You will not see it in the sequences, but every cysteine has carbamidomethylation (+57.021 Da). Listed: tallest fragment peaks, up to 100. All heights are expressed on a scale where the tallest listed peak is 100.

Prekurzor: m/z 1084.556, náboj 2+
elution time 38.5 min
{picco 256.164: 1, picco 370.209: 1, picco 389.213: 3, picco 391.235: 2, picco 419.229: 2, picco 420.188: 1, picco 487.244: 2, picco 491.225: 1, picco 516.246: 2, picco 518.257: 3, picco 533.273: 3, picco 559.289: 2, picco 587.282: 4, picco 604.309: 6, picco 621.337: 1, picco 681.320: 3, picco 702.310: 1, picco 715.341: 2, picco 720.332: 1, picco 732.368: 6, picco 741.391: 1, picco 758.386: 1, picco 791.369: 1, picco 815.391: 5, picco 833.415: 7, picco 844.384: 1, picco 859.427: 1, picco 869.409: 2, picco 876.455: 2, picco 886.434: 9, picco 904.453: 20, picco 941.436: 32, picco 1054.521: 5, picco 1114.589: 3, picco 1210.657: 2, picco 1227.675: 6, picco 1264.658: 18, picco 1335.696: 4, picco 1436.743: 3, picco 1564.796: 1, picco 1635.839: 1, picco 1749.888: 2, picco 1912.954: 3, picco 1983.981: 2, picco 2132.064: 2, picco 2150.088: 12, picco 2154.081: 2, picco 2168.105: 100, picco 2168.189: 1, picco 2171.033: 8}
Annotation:
ion	m/z
b3	256.164
y4	389.213
a4	391.235
b4	419.229
int(AAYN)	420.188
b5-17	516.246
y5	518.257
b5	533.273
b6-17	587.282
b6	604.309
y6	681.320
b7-17	715.341
b7	732.368
b8	833.415
y7	844.384
a9	876.455
b9-18	886.434
b9	904.453
y8	941.436
y9	1054.521
b11	1114.589
b12-17	1210.657
b12	1227.675
y11	1264.658
y12	1335.696
y13	1436.743
y14	1564.796
y15	1635.839
y16	1749.888
y17	1912.954
y18	1983.981
p	2168.105
Proposed peptide: LAAYNAQTAPLLPYYEGQGK - very high
Molecular formula: C100H150N24O30 | Calculated monoisotopic mass: 2167.0950 Da | Explained intensity: 85% | Bond coverage: 14 of 19 | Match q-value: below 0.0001 | Organism: Caulobacter vibrioides | Measured neutral mass: 2167.097 Da

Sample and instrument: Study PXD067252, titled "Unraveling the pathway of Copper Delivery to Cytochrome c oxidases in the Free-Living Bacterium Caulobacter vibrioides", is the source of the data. Organism: Caulobacter vibrioides NA1000. Conditions of this sample: strain: NA1000; material: whole cells. The protease here was trypsin. Recorded on timsTOF Pro.